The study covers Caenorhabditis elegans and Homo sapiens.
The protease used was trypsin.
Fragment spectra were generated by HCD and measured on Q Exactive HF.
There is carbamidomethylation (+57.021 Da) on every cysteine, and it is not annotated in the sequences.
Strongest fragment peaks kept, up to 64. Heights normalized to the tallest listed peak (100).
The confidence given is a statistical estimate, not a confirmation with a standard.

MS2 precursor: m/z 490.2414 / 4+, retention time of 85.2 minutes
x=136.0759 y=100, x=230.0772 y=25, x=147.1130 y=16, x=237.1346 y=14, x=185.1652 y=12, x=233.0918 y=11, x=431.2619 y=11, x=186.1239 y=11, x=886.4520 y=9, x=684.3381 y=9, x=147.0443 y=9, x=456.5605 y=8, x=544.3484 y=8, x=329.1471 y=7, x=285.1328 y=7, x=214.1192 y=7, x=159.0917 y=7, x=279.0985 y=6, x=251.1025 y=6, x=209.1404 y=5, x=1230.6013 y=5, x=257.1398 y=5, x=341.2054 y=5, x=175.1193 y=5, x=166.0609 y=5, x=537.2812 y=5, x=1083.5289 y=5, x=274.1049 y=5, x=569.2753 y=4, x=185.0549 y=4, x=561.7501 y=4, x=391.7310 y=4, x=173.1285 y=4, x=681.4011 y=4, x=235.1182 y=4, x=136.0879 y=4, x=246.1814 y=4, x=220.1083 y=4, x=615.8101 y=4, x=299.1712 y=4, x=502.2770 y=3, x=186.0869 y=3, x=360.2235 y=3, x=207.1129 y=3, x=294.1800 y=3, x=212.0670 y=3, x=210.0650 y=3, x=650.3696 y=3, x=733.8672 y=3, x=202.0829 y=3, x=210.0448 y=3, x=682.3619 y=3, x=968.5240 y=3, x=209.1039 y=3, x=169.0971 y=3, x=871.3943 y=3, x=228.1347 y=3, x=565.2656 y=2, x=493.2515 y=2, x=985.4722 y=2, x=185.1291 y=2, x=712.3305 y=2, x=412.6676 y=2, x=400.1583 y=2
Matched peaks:
ion	m/z
y1	147.1130
y2	246.1814
y3	360.2235
y4	431.2619
y5	544.3484
y6	681.4011
y6++	341.2054
y7++	391.7310
y9	968.5240
y10	1083.5289
y11	1230.6013
y11++	615.8101
y12++	684.3381
y12+++	456.5605
y13++	733.8672
b2	279.0985
a2	251.1025
int(LA)	185.1291
int(AN)	186.0869
int(NV-CO)	186.1239
int(DN-CO)	202.0829
int(VH-CO)	209.1404
int(NV)	214.1192
int(DN)	230.0772
int(VH)	237.1346
int(HF-CO)	257.1398
int(HF)	285.1328
int(LAN)	299.1712
int(DNV)	329.1471
int(HFD)	400.1583
Imm-Y	136.0759
Candidate peptides: {"YDNVVHFDGETHLANVK": "very high, 99%"}
Mods: none; Error: +1.8 ppm; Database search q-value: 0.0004; Protein match: Protein TolB (tag-10, G5EG67); Neutral mass: 1956.936 Da; Peptide ends: one end was not made by the enzyme; Stretches of unproven order: Y1-D2, N3-V4, G9-E10